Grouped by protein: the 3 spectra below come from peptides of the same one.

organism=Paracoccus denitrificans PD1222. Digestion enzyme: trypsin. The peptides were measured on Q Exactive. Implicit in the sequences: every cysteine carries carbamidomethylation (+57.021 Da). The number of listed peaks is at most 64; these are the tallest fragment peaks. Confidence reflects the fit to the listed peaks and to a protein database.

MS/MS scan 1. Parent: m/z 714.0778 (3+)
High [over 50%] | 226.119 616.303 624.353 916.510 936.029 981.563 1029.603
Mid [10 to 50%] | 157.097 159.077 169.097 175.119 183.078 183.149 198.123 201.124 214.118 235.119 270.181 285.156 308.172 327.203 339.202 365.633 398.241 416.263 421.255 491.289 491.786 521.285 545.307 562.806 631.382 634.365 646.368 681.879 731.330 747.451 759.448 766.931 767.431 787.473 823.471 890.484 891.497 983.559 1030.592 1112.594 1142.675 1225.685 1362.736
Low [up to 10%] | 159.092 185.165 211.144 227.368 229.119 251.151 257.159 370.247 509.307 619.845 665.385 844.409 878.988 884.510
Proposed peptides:
  VGLPQIGIHLMPHLIAFQR (firm)
Fragment assignments: [(157.097, "b2"), (175.119, "y1"), (270.181, "b3"), (308.172, "internal GIH"), (339.202, "internal LPQ"), (421.255, "internal IGIH"), (491.289, "y8(2+)"), (509.307, "internal PQIGI"), (521.285, "y4"), (624.353, "y16(3+)"), (634.365, "y5"), (646.368, "internal PQIGIH"), (681.879, "y11(2+)"), (747.451, "y6"), (766.931, "y13(2+)"), (823.471, "y14(2+)"), (878.988, "y15-NH3(2+)"), (884.510, "y7"), (936.029, "y16(2+)"), (981.563, "y8"), (983.559, "b18(2+)"), (1112.594, "y9"), (1225.685, "y10"), (1362.736, "y11")]

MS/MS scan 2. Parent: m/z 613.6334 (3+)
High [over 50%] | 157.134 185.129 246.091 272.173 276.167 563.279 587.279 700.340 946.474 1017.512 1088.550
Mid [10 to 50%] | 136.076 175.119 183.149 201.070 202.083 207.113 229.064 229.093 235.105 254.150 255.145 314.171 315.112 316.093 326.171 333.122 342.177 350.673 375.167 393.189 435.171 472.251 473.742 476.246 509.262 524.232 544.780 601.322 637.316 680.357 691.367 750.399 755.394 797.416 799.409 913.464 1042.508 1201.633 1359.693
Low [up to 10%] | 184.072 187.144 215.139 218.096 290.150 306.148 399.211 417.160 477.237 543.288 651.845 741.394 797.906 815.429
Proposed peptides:
  MNSFGTLAAFVHSAETR (firm)
Fragment assignments: [(157.134, "internal LA-CO"), (175.119, "y1"), (184.072, "internal NS-H2O"), (185.129, "internal LA"), (187.144, "internal TL-CO"), (202.083, "internal NS"), (215.139, "internal TL"), (218.096, "a2"), (229.064, "b2-NH3"), (246.091, "b2"), (276.167, "y2"), (290.150, "internal AAF"), (306.148, "internal FGT"), (315.112, "b3-H2O"), (316.093, "b3-NH3"), (333.122, "b3"), (350.673, "y6(2+)"), (473.742, "y8(2+)"), (476.246, "y4"), (509.262, "y9(2+)"), (544.780, "y10(2+)"), (563.279, "y5"), (601.322, "y11(2+)"), (651.845, "y12(2+)"), (680.357, "y13(2+)"), (700.340, "y6"), (799.409, "y7"), (946.474, "y8"), (1017.512, "y9"), (1088.550, "y10"), (1201.633, "y11"), (1359.693, "y13")]

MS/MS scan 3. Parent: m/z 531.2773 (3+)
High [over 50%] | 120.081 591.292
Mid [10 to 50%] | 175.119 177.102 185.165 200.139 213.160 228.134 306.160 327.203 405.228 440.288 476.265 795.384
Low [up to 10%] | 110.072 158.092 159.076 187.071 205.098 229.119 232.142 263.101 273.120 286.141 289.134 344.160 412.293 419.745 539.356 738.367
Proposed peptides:
  LVNLVEEGFDAVMR (firm)
Fragment assignments: [(120.081, "immonium F"), (158.092, "y1-NH3"), (159.076, "internal EG-CO"), (175.119, "y1"), (177.102, "internal GF-CO"), (185.165, "a2"), (187.071, "internal EG"), (200.139, "internal NL-CO"), (205.098, "internal GF"), (213.160, "b2"), (228.134, "internal NL"), (229.119, "internal VE"), (263.101, "internal FD"), (286.141, "internal DAV"), (289.134, "y2-NH3"), (306.160, "y2"), (327.203, "b3"), (405.228, "y3"), (412.293, "a4"), (440.288, "b4"), (476.265, "y4"), (539.356, "b5"), (591.292, "y5"), (738.367, "y6"), (795.384, "y7")]

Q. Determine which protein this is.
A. Transcriptional regulator, LysR family (Pden_0231, A1AYK1).

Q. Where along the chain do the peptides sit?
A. MNSFGTLAAFVHSAETR (1-17), VGLPQIGIHLMPHLIAFQR (96-114), LVNLVEEGFDAVMR (129-142).

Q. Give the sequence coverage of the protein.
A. They account for 50 of the protein's 300 residues (17%).